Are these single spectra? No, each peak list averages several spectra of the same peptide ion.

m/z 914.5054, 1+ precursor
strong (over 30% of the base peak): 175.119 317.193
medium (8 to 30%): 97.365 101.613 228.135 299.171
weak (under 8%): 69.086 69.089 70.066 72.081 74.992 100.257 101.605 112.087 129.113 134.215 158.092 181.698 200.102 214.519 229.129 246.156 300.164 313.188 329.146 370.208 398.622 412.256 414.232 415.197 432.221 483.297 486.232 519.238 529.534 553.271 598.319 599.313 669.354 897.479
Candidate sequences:
- VQALADAAR (confidence 99%)
Formula: C38H67N13O13 | Calculated mass: 913.4981 Da | Source protein: Large ribosomal subunit protein uL18 (rplR, P0C018) | Order not fixed by the main ion series: V1-Q2
Peak assignments:
m/z 72.081: V immonium
m/z 112.087: R-17 immonium
m/z 129.113: R immonium
m/z 175.119: y1
m/z 200.102: QA internal
m/z 228.135: b2
m/z 246.156: y2
m/z 299.171: b3
m/z 313.188: QAL internal
m/z 317.193: y3
m/z 329.146: ADAA internal
m/z 412.256: b4
m/z 415.197: y4-17
m/z 432.221: y4
m/z 483.297: b5
m/z 486.232: y5-17
m/z 598.319: b6
m/z 599.313: y6-17
m/z 669.354: b7
m/z 897.479: p-17

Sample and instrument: In terms of species, the sample is from Escherichia coli. Fragmentation type: HCD.